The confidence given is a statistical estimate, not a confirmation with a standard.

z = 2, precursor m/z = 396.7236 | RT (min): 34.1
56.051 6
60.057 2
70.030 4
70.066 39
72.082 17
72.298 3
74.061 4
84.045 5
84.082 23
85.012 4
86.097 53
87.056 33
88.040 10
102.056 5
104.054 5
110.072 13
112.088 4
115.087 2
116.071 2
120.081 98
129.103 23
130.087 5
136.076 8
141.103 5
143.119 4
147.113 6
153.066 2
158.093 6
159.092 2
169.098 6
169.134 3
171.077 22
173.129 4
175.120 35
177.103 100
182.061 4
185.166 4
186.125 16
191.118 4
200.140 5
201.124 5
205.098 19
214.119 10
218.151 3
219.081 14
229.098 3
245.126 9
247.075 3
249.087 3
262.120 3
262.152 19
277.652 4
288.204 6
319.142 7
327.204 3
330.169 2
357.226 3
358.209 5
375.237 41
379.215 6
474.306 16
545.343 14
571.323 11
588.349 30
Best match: GFNVISR, 0.98
Precursor error: +4.6 ppm | Intensity explained: 65% | Protein match: PEGA domain-containing protein (KsCSTR_00820, Q1PV60) | Species: Kuenenia stuttgartiensis | Observed mass: 791.433 Da | Order taken from the database: G1-F2
Peak identities: y1 175.120; y2 262.152; y3 375.237; y4 474.306; y5 588.349; b2 205.098; b3 319.142; y1-NH3 158.093; y2-NH3 245.126; y3-H2O 357.226; y3-NH3 358.209; y5-NH3 571.323; a2 177.103; internal IS-CO 173.129; internal NV-CO 186.125; internal IS 201.124; internal NV 214.119; internal FN 262.120; internal NVI 327.204; immonium V 72.082; immonium L/I 86.097; immonium N 87.056; immonium R-NH3 112.088; immonium F 120.081

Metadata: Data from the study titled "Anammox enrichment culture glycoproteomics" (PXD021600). The study covers Candidatus Kuenenia stuttgartensis and Candidatus Brocadia sapporoensis. Recorded for this sample: material: enrichment culture biomass. Digestion: trypsin. Spectra were recorded on Q Exactive using HCD fragmentation.